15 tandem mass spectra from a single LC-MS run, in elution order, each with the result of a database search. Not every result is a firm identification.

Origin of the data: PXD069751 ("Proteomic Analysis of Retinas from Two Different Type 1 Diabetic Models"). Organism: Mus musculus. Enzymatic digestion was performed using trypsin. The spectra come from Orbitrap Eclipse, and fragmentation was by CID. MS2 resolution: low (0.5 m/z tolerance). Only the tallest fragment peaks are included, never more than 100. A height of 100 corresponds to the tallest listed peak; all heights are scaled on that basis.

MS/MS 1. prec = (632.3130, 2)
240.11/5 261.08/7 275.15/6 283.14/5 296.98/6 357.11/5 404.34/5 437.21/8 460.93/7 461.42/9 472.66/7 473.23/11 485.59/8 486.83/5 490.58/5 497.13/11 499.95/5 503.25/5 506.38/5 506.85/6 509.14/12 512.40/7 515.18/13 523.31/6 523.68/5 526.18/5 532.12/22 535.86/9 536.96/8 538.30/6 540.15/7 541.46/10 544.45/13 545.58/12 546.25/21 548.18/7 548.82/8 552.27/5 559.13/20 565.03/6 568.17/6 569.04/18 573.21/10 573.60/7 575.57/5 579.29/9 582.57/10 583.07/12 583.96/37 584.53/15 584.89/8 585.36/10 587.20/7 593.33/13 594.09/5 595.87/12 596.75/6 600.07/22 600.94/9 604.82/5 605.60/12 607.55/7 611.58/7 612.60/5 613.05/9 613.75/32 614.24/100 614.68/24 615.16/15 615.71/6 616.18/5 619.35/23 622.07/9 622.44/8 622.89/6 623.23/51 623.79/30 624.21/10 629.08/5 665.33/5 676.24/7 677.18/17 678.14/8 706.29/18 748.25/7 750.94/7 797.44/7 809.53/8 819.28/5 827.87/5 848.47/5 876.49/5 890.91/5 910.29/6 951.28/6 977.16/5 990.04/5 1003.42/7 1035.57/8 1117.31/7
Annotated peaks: y2 +NK (261.08), y5 +N[Deamidated]GV (532.12), y6 +S (619.35), y7 +S (706.29), y11 2+ (546.25), b11 (1003.42), y5-NH3 (515.18), b6-H2O (540.15), precursor-H2O 2+ (623.23)
Best candidate: TATNGISSN[Deamidated]GVNK
Estimated confidence: good
Could also be: -
Source protein: Very long chain fatty acid elongase 4 (Elovl4, Q9EQC4) | Species: Mus musculus

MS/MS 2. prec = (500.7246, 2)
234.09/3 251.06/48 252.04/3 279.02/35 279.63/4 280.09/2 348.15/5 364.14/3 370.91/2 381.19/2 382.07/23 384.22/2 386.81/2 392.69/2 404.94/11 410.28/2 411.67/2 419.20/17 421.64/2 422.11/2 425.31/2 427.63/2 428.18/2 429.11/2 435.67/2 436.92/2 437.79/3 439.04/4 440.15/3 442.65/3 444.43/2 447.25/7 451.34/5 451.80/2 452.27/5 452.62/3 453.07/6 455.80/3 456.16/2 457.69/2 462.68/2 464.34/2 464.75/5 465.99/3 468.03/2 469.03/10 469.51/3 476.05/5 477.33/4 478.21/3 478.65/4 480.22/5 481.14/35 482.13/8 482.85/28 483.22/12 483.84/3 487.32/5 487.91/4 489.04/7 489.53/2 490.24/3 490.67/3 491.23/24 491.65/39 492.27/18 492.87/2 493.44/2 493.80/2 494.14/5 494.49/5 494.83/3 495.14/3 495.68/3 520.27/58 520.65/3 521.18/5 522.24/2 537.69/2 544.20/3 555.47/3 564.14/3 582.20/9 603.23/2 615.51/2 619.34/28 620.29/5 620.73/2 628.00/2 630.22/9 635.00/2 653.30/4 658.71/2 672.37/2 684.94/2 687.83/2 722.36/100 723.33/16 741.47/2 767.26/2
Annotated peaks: y2 +SK (234.09), y3 +N (348.15), y4 +A (419.20), y5 +T (520.27), y6 +V (619.34), y7 +C (722.36), b2 +DY (279.02), b3 +C (382.07), b4 +V (481.14), b5 +T (582.20), b6 +A (653.30), b3-H2O (364.14), a2 (251.06), precursor-H2O 2+ (491.65), b4 iso1 (482.13), y6 iso1 (620.29), y7 iso1 (723.33)
Best candidate: DYCVTANSK
Estimated confidence: firm
Could also be: -
Source protein: L-lactate dehydrogenase A chain (Ldha, P06151) | Species: Mus musculus

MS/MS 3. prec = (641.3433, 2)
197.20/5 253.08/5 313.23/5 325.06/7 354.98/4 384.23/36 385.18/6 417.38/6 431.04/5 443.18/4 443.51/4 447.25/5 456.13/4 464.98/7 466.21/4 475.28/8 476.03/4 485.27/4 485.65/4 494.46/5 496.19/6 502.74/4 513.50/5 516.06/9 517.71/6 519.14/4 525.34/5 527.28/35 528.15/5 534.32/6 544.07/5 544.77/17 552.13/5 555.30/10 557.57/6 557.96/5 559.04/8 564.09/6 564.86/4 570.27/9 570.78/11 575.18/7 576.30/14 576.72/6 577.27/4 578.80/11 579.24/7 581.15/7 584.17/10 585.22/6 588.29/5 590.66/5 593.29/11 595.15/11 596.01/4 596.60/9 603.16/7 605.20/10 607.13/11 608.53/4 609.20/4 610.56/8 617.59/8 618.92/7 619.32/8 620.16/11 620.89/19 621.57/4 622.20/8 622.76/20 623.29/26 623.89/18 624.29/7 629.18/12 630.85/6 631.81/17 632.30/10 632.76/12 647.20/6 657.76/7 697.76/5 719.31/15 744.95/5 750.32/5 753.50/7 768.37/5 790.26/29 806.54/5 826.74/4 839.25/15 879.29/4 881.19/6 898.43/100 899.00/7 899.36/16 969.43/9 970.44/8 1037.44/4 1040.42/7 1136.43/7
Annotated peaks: y4 (443.18), y6 +DA (629.18), y9 +PAT (898.43), y10 +A (969.43), y11 +A (1040.42), y12 2+ +V (570.27), b4 (313.23), b5 +A (384.23), b7 +PA (552.13), b9 +TD (768.37), b10 +A (839.25), y5-H2O (496.19), b7-H2O (534.32), b9-H2O (750.32), precursor-H2O 2+ (632.30), b5 iso1 (385.18)
Best candidate: AAVAAPATDAPQAK
Estimated confidence: firm
Could also be: -
Source protein: Neural cell adhesion molecule 1 (Ncam1, P13595) | Species: Mus musculus

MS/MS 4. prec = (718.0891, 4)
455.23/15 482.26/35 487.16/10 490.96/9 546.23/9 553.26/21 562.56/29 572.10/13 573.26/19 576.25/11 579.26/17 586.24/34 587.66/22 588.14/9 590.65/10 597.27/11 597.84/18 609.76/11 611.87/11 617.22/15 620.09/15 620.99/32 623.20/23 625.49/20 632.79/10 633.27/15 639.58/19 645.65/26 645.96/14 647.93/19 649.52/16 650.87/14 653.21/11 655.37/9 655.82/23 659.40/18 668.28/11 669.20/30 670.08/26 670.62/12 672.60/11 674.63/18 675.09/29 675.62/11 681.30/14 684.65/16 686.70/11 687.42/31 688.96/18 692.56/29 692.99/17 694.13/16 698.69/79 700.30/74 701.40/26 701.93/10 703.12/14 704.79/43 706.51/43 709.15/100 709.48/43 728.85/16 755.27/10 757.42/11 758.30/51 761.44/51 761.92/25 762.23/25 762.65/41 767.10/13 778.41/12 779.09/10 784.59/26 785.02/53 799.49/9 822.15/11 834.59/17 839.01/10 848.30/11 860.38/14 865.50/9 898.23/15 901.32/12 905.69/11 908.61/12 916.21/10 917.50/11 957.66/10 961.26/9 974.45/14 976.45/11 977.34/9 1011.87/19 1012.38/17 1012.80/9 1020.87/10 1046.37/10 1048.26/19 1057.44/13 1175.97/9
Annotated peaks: y6 (586.24), y7 +T (687.42), y8 +A (758.30), b9 (901.32), b4-H2O (482.26), b21 2+ or y22 2+ (1020.87)
Best candidate: EELQAN[Deamidated]GSAPAADKEEPASGSAATPAAAEK
Estimated confidence: tentative
Could also be: -

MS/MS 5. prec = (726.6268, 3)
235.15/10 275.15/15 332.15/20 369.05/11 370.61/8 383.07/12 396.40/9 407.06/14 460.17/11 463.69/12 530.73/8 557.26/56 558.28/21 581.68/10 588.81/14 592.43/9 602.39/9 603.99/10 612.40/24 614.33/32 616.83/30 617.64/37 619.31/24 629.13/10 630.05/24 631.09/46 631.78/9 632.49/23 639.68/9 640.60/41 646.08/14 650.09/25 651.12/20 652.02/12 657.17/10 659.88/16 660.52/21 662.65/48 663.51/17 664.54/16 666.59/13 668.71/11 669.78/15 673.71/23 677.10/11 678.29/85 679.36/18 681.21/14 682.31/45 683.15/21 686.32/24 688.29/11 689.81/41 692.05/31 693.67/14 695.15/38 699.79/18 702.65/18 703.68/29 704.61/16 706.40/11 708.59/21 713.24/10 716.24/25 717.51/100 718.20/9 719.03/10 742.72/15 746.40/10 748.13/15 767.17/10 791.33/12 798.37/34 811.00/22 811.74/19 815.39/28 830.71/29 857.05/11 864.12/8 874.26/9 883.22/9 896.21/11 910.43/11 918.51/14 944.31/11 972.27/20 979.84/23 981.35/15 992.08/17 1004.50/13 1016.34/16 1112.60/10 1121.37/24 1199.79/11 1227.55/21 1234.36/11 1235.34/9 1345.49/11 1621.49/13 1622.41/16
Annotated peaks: y3 +GAK (275.15), y5 +GQ (460.17), y6 +P (557.26), y7 +E (686.32), y8 +E (815.39), y9 +E (944.31), y14 2+ (767.17), y16 2+ +EE (896.21), b6 (748.13), b9 +DEE (1121.37), b10 +L (1234.36), b10 2+ (617.64), b11 2+ +E (682.31), b13 +EE (1621.49), y8-NH3 (798.37), b3-H2O (369.05), y6 iso1 (558.28), b10 iso1 (1235.34), b13 iso1 (1622.41)
Best candidate: EEQEECDEELEEEPGQGAK
Estimated confidence: firm
Could also be: -
Source protein: Band 4.1-like protein 2 (Epb41l2, O70318) | Species: Mus musculus

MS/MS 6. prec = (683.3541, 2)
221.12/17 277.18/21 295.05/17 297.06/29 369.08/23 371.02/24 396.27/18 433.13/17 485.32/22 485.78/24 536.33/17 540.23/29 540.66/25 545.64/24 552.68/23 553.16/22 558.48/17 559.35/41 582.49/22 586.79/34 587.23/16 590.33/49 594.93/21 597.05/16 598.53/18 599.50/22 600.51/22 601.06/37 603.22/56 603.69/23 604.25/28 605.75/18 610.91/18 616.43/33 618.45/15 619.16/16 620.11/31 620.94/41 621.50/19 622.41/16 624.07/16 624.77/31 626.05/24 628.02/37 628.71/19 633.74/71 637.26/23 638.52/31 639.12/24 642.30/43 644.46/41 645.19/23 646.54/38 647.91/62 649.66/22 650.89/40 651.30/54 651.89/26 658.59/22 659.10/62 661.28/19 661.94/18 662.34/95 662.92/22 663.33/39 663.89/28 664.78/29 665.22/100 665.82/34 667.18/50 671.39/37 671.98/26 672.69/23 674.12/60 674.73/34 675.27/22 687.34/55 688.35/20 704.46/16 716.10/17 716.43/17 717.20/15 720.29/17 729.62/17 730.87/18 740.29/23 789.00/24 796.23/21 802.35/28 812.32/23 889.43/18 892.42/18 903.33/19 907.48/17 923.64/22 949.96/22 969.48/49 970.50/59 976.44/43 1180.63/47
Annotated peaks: y5 (590.33), y6 +P (687.34), y7 +D (802.35), y8 +S (889.43), y9 +S (976.44), b2 +YL (277.18), b6-H2O (661.28), precursor-H2O 2+ (674.12), y6 iso1 (688.35)
Best candidate: YLISSDPTNLSR
Estimated confidence: fair
Could also be: -

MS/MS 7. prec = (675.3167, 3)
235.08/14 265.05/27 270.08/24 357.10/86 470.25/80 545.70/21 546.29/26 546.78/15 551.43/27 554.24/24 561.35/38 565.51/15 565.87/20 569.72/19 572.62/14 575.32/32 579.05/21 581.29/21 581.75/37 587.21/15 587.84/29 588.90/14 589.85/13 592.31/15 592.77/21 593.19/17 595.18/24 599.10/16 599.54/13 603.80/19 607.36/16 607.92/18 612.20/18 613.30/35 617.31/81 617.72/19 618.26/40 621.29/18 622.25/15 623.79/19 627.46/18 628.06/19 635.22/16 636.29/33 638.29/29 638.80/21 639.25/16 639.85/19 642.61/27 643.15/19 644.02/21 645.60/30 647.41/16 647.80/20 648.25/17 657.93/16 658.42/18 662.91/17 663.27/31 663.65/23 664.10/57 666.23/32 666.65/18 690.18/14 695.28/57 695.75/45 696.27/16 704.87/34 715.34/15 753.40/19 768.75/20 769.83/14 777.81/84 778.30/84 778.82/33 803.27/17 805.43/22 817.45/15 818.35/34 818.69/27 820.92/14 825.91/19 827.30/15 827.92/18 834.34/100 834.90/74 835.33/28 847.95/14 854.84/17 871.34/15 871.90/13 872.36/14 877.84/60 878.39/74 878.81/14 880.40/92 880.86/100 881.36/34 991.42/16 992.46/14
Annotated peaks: y2 +NH (270.08), y3 +S (357.10), y4 +I (470.25), y5 +F (617.31), y7 +SL (817.45), y12 2+ (623.79), y14 2+ +SG (695.75), y18 2+ (880.86), b2 +YT (265.05), b8 (778.30), b11 +AAA (991.42), b14 2+ +SES (647.80), b16 2+ +LF (777.81), b17 2+ +I (834.34), b18 2+ +S (878.39)
Best candidate: YTPSGQSGAAASESLFISNH
Estimated confidence: firm
Could also be: -
Source protein: Fructose-bisphosphate aldolase A (Aldoa, P05064) | Species: Mus musculus

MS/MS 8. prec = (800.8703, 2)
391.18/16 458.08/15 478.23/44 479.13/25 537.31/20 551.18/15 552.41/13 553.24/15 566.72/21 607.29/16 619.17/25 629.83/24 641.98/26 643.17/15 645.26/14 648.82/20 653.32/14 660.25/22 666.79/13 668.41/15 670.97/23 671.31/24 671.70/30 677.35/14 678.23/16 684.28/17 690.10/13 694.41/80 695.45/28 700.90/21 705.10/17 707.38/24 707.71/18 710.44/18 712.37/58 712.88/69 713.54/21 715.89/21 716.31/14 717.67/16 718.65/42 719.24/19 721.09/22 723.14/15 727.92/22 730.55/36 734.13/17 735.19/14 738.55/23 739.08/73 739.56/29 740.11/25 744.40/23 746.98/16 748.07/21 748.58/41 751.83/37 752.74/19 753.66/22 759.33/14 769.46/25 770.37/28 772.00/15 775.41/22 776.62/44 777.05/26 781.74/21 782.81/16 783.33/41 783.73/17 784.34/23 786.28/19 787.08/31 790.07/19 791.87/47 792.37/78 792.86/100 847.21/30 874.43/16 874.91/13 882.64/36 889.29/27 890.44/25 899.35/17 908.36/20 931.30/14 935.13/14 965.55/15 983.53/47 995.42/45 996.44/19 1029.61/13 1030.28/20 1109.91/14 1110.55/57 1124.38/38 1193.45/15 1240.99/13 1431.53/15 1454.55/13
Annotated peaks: y3 +PFK (391.18), y4 +S (478.23), y5 +E (607.29), y6 +S (694.41), y9 +TTV (995.42), y13 2+ (715.89), b7 (707.38), b14 (1454.55), b9-H2O (889.29), b12-NH3 (1193.45), precursor-H2O 2+ (791.87), y6 iso1 (695.45), y9 iso1 (996.44)
Best candidate: GISCMNTTVSESPFK
Estimated confidence: firm
Could also be: -
Source protein: Inorganic pyrophosphatase (Ppa1, Q9D819) | Species: Mus musculus

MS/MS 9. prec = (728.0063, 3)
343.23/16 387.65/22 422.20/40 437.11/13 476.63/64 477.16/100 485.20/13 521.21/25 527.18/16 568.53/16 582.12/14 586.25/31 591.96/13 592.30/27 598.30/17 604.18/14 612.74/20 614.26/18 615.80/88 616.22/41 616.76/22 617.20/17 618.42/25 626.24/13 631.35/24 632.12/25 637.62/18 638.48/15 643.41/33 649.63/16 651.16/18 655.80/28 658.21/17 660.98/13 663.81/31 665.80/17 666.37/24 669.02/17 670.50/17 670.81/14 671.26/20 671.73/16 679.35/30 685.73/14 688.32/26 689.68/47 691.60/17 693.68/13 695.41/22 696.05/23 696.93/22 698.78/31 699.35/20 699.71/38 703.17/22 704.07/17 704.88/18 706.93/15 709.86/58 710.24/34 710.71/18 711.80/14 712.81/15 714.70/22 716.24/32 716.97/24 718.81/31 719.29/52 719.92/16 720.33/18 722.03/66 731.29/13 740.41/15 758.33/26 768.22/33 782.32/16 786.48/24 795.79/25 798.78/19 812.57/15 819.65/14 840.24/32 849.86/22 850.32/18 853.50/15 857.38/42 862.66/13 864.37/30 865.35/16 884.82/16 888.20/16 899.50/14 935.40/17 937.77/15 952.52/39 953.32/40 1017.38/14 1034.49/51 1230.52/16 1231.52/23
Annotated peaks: y7 (740.41), y9 +PD (952.52), y13 2+ (698.78), y15 2+ +TV (798.78), y17 2+ +AT (884.82), b4 (343.23), b6 +AA (485.20), b7 +T (586.25), b13 (1230.52), b13 2+ (615.80), b9 or b16-H2O 2+ (786.48)
Best candidate: IGGDAATTVNN[Deamidated]NTPDFGFGGQK
Estimated confidence: speculative
Could also be: IGGDAATTVNNN[Deamidated]TPDFGFGGQK, speculative; IGGDAATTVN[Deamidated]NNTPDFGFGGQK, speculative
Source protein: Far upstream element-binding protein 2 (Khsrp, Q3U0V1) | Species: Mus musculus

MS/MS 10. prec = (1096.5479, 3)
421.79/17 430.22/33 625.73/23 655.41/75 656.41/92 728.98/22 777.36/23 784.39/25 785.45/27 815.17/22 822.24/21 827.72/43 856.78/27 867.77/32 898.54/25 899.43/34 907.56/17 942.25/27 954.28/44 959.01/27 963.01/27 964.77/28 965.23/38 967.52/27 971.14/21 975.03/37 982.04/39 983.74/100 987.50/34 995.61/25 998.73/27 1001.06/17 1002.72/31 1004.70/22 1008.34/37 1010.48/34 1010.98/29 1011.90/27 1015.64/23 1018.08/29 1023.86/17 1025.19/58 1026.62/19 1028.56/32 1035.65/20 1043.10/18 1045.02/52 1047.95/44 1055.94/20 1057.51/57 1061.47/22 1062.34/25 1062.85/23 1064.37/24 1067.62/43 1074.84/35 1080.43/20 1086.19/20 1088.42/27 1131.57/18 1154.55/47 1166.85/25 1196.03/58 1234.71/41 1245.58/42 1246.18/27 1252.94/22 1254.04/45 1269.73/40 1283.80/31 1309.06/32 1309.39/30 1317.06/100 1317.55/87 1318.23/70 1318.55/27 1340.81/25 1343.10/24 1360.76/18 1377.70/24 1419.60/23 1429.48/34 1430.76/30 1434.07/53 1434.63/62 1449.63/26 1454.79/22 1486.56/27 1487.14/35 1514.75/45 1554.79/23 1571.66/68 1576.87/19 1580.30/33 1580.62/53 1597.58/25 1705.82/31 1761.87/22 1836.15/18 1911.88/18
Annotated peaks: y4 (430.22), y6 +PQ (655.41), y7 +E (784.39), y8 +N (898.54), y9 +Q (1026.62), y10 +Q (1154.55), y11 +D (1269.73), y12 +A (1340.81), y13 +N (1454.79), y15 2+ +EA (827.72), y16 2+ +G (856.78), y18 2+ +SQ[Deamidated] (964.77), y19 2+ +Q (1028.56), y26 2+ (1434.07), y29 2+ +PPV (1580.62), b9 (1004.70), b12 +EVQ (1360.76), b14 +SQ[Deamidated] (1576.87), b19 2+ (1010.48), b20 2+ +D (1067.62), b21 2+ +Q (1131.57), b22 2+ +Q (1196.03), b23 2+ +N (1252.94), b24 2+ +E (1317.06), b26 2+ +PQ (1429.48), b27 2+ +L (1486.56), b28 2+ +G (1514.75), b29 2+ +L (1571.66), b19-H2O 2+ (1001.06)
Best candidate: KPPVPLDWAEVQSQ[Deamidated]GEANADQQNEPQLGLK
Estimated confidence: tentative
Could also be: KPPVPLDWAEVQSQGEAN[Deamidated]ADQQNEPQLGLK, tentative; KPPVPLDWAEVQ[Deamidated]SQGEANADQQNEPQLGLK, speculative
Source protein: SUMO-activating enzyme subunit 2 (Uba2, Q9Z1F9) | Species: Mus musculus

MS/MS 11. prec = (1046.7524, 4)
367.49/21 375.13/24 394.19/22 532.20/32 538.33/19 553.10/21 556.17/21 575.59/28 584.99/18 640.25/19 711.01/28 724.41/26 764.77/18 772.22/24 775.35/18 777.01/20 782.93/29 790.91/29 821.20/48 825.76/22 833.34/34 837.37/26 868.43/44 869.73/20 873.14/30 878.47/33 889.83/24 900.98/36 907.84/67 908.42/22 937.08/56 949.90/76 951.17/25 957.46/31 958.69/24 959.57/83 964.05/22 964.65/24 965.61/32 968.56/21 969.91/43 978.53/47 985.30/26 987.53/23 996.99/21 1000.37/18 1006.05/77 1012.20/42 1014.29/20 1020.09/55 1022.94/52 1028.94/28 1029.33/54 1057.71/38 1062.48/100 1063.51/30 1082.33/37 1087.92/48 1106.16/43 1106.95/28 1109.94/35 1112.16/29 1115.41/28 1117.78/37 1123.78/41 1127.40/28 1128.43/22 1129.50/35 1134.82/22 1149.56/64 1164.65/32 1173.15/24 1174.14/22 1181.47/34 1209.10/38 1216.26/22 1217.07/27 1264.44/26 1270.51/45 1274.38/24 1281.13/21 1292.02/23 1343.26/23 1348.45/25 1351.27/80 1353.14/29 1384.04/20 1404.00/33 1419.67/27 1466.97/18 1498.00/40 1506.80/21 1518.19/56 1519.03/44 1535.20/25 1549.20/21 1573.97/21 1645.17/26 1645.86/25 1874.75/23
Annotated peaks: y3 +DLK (375.13), y4 +Y (538.33), y7 +LVQ (878.47), y8 +S (965.61), y9 +P (1062.48), y10 +S (1149.56), y20 2+ (1115.41), y30 3+ (1082.33), y31 3+ +A (1106.16), y32 3+ +A (1129.50), b6 (556.17), b9 +QLA (868.43), b14 (1419.67), b15 +S (1506.80), b30 2+ (1518.19), b20-H2O 2+ (968.56), y9 iso1 (1063.51)
Best candidate: TAQALAQLAAQHSQSGSTTTSSWDMGSTTQSPSLVQYDLK with an M+1 precursor
Estimated confidence: fair
Could also be: TAQALAQLAAQ[Deamidated]HSQSGSTTTSSWDMGSTTQSPSLVQYDLK, speculative; TAQALAQLAAQHSQ[Deamidated]SGSTTTSSWDMGSTTQSPSLVQYDLK, speculative

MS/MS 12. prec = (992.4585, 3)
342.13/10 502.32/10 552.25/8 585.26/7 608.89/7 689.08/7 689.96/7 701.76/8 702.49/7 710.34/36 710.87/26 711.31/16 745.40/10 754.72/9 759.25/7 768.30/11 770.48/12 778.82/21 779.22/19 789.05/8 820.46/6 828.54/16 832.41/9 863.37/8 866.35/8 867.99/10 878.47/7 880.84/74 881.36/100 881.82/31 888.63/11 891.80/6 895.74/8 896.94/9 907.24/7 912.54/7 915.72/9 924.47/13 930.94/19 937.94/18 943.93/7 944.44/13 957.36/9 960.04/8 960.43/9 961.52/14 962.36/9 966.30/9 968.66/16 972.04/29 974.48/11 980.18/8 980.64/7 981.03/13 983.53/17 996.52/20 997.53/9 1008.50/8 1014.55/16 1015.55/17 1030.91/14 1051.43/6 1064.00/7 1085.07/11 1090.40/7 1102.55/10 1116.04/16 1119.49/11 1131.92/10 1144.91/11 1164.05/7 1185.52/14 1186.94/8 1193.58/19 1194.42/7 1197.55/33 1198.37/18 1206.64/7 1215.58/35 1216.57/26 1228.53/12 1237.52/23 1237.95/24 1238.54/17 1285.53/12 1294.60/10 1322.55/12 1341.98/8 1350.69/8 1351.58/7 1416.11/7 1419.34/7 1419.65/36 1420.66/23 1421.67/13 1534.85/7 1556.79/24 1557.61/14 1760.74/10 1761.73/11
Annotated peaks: y4 (502.32), y6 +GW (745.40), y8 +SE (961.52), y9 +E (1090.40), y10 +C (1193.58), y11 +E (1322.55), y12 +P (1419.65), y12 2+ (710.34), y13 +D (1534.85), y13 2+ (768.30), y14 2+ +E (832.41), y15 +P (1760.74), y15 2+ (881.36), y16 2+ +N (937.94), y18 2+ +VS (1030.91), b7 (828.54), b9 +SV (1014.55), b11 +SN (1215.58), b14 +PED (1556.79), b14 2+ (778.82), b16 2+ +PE (891.80), b19 2+ +CES (1051.43), b20 2+ +E (1116.04), b21 2+ +G (1144.91), b22 2+ +W (1237.95), y8-NH3 (944.44), b9-H2O (996.52), b11-H2O (1197.55), b22-H2O 2+ (1228.53), y8 iso1 (962.36), b9-H2O iso1 (997.53), y10 iso1 (1194.42), b11-H2O iso1 (1198.37), b11 iso1 (1216.57), y12 iso1 (1420.66), b14 iso1 (1557.61), y15 iso1 (1761.73)
Best candidate: YLHTALESVSNPEDPECESEGWLLEK
Estimated confidence: firm
Could also be: -
Source protein: Peripherin-2 (Prph2, P15499) | Species: Mus musculus

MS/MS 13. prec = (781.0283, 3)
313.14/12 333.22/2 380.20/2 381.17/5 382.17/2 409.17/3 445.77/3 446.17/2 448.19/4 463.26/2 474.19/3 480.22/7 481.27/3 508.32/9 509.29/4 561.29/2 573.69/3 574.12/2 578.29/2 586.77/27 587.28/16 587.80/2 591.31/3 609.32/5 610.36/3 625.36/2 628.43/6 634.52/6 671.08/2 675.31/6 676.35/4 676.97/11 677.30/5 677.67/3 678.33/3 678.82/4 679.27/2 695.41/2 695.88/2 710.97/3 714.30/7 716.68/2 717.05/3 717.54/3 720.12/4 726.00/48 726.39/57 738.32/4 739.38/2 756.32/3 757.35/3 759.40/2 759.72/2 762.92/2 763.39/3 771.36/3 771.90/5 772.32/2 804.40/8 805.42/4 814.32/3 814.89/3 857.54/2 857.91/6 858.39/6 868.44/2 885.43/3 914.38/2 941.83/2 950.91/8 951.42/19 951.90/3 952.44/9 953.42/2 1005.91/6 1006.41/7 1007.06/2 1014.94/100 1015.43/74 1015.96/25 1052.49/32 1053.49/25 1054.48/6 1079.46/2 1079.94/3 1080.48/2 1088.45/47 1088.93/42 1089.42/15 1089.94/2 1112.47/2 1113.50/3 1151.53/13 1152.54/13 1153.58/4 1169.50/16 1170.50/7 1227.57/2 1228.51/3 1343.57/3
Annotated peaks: y2 +FF (313.14), y7 (914.38), y10 +PSA (1169.50), b7 (759.40), b11 2+ (586.77), b17 2+ (857.91), b18 2+ +W (951.42), b19 2+ +Q (1014.94), b20 2+ +F (1088.45), y10-H2O (1151.53), y10 iso1 (1170.50)
Best candidate: VQHAPPEMGPQPSAEASWQFF
Estimated confidence: firm
Could also be: -
Source protein: S-arrestin (Sag, P20443) | Species: Mus musculus

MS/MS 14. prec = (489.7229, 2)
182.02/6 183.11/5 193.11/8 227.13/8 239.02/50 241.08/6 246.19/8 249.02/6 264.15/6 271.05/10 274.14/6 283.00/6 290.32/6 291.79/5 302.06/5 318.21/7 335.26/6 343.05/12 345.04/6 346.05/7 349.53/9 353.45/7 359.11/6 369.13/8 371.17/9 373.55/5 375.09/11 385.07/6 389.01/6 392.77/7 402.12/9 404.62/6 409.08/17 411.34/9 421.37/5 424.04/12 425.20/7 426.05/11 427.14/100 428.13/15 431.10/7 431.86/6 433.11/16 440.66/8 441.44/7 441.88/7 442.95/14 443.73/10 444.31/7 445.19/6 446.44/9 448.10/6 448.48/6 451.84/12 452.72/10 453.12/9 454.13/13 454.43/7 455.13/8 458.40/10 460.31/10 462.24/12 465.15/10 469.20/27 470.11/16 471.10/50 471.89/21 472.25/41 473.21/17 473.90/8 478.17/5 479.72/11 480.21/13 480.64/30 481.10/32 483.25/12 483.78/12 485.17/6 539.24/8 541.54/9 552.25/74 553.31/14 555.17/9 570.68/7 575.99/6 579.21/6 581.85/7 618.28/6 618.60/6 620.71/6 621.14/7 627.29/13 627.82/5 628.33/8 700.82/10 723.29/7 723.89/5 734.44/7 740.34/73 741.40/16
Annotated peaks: y1 +Y (182.02), y2 +G (239.02), y4 +GM (427.14), y5 +Q (555.17), b3 +YFL (424.04), b4 +Q (552.25), b6 +GM (740.34), b6-NH3 (723.29), precursor-H2O 2+ (481.10), y4 iso1 (428.13), b4 iso1 (553.31), b6 iso1 (741.40)
Best candidate: YFLQGMGY
Estimated confidence: fair
Could also be: -

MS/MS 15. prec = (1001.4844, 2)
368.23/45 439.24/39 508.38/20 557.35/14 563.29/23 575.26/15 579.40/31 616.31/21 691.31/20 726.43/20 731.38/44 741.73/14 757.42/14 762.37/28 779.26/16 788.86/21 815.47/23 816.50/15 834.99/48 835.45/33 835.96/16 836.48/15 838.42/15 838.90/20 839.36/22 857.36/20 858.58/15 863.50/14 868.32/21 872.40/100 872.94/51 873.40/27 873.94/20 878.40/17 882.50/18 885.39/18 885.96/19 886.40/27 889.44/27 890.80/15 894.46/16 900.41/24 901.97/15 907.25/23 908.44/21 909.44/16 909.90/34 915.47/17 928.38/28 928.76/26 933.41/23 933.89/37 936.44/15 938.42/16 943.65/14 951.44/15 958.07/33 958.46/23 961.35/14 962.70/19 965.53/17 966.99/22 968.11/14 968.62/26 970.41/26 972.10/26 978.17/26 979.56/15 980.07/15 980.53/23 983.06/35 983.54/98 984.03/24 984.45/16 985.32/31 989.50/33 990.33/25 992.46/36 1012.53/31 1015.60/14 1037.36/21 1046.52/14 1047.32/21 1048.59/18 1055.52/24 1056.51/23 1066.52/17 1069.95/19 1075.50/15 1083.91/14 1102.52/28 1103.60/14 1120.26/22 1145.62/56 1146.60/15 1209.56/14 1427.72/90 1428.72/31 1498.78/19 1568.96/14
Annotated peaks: y8 (933.89), y9 +D (1048.59), y10 +P (1145.62), y15 2+ (878.40), b7 (857.36), b7-H2O (839.36), b8-H2O (936.44), precursor-H2O 2+ (992.46), y10 iso1 (1146.60)
Best candidate: VFFTDSC[Carbamidomethyl]PDALFNELVK
Estimated confidence: speculative
Could also be: -